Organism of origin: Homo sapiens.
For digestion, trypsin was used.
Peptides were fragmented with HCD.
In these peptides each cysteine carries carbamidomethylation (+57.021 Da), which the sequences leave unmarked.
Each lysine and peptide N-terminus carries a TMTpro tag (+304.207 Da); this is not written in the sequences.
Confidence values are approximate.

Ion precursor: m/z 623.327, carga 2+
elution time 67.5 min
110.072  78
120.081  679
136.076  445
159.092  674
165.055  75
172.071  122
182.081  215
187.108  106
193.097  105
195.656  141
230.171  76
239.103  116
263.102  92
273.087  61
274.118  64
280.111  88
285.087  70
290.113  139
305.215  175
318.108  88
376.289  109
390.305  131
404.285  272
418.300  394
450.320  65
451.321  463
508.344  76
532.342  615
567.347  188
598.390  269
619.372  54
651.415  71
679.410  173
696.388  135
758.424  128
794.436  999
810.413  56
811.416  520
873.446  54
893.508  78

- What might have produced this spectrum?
  INFDVNGY [99%]

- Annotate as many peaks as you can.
  y1 (182.081) | y2 (239.103) | b1 (418.300) | b2 (532.342) | b3 (679.410) | b4 (794.436) | b5 (893.508) | a1 (390.305) | a3 (651.415) | int. NG (172.071) | int. FD (263.102) | F immonium (120.081) | Y immonium (136.076) | intact tag (305.215)

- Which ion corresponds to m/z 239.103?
  Peak m/z 239.103 -> y2: the last 2 residues (GY), charge 1+.